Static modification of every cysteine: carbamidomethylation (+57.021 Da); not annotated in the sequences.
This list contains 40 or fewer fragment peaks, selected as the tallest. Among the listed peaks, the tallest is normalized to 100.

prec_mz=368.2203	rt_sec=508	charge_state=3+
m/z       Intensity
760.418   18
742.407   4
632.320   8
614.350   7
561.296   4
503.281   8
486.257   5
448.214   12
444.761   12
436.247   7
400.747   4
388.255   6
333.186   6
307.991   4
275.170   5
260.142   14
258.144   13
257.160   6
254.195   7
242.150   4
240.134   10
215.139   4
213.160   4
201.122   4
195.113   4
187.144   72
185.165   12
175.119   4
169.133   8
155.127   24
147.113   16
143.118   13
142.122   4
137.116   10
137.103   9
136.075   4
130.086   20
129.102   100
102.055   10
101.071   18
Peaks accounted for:
| m/z | ion |
|---|---|
| 147.113 | y1 |
| 275.170 | y2 |
| 388.255 | y3 |
| 503.281 | y4 |
| 632.320 | y5 |
| 760.418 | y6 |
| 444.761 | y7++ |
| 215.139 | b2 |
| 129.102 | y1-H2O |
| 130.086 | y1-NH3 |
| 257.160 | y2-H2O |
| 258.144 | y2-NH3 |
| 486.257 | y4-NH3 |
| 742.407 | y6-H2O |
| 436.247 | y7-NH3++ |
| 187.144 | a2 |
| 101.071 | imm(Q) |
| 102.055 | imm(E) |
Top candidate: TLKKEDIQK, 0.99
Formula: C48H87N13O16
Calculated monoisotopic mass: 1101.6394 Da
Explained intensity: 66%
Backbone bonds with an ion: 7 of 8
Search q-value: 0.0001
Source protein: X-ray repair cross-complementing protein 5 (XRCC5, P13010)
Taxon: Homo sapiens
Observed mass: 1101.639 Da
Order not fixed by the main ion series: T1-L2

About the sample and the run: The sample material stems from Homo sapiens. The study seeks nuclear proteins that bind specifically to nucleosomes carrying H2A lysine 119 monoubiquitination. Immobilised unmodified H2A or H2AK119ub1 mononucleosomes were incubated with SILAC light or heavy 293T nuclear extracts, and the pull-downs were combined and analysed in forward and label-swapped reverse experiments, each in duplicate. Sample conditions: strain: HEK293T; material: nuclear extract pull-down; extract: mononucleosome pull-down, in-gel digest; bait: H2AK119ub1 mononucleosome and unmodified H2A mononucleosome mixed. The sample was digested using trypsin. How were the spectra acquired? On Q Exactive, using HCD.